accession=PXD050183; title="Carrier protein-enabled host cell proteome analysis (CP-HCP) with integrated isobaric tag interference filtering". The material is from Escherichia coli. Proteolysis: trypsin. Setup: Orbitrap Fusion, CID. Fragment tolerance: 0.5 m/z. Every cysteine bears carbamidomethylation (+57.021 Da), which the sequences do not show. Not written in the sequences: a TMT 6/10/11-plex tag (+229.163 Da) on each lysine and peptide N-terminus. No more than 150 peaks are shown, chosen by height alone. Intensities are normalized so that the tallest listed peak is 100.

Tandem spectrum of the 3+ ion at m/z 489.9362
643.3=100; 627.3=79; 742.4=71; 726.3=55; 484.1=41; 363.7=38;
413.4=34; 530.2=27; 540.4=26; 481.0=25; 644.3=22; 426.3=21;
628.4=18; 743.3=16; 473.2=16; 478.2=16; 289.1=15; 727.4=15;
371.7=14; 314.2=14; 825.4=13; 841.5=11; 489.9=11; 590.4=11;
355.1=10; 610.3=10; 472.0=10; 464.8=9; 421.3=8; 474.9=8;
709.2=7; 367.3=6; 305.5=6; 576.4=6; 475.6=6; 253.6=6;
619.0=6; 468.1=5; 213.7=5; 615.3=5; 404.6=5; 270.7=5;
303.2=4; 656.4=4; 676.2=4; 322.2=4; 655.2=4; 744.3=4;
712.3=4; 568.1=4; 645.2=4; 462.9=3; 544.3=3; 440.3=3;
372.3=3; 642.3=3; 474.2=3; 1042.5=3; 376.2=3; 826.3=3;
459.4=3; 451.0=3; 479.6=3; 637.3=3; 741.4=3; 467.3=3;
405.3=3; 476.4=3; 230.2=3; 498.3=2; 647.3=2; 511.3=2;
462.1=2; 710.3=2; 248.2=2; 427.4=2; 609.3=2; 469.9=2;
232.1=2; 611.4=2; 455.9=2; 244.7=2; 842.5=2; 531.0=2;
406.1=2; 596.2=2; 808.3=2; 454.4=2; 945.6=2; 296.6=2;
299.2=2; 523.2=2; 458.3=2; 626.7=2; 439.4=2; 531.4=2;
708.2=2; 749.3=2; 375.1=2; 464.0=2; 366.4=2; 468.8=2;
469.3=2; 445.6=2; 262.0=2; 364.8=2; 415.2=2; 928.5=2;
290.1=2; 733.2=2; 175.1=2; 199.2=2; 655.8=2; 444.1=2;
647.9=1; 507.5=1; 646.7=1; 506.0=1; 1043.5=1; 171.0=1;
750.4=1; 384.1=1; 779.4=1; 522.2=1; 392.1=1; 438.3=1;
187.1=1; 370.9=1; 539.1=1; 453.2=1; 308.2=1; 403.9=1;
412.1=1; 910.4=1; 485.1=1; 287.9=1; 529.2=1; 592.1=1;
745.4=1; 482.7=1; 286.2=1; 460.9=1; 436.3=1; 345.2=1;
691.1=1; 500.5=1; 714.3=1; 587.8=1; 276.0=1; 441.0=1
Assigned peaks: y2 +GR 232.1, y3 +G 289.1, y4 +H 426.3, y5 +N 540.4, y6 +S 627.3, y6^2+ 314.2, y7 +V 726.3, y7^2+ 363.7, y8 +V 825.4, y8^2+ 413.4, y10^2+ +GI 498.3, b3 +GAD 473.2, b4 +G 530.2, b5 +I 643.3, b6 +V 742.4, b6^2+ 371.7, b7 +V 841.5, b7^2+ 421.3, b8^2+ +S 464.8, b9 +N 1042.5, b10^2+ +H 590.4, b12^2+ +GG 647.3, prec-18^3+ 484.1, y4 isotope 427.4, b3 isotope 474.2, y6 isotope 628.4, b5 isotope 644.3, y7 isotope 727.4, b6 isotope 743.3, y8 isotope 826.3, b7 isotope 842.5, b9 isotope 1043.5
Sequences that fit:
1) GADGIVVSNHGGR - 99%
Modifications: only the fixed ones
Formula: C58[13C]4H103N20[15N]O20
Theoretical neutral mass: 1466.7793 Da
Precursor error: +5.1 ppm
Explained intensity: 66%
Cleavages seen: 10 of 12
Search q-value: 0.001
From protein: L-lactate dehydrogenase (lldD, Q8XDF7)
Taxon: Escherichia coli
Neutral mass: 1466.787 Da
Peptide ends: one end was not made by the enzyme
Order not shown by the fragments: G1-D3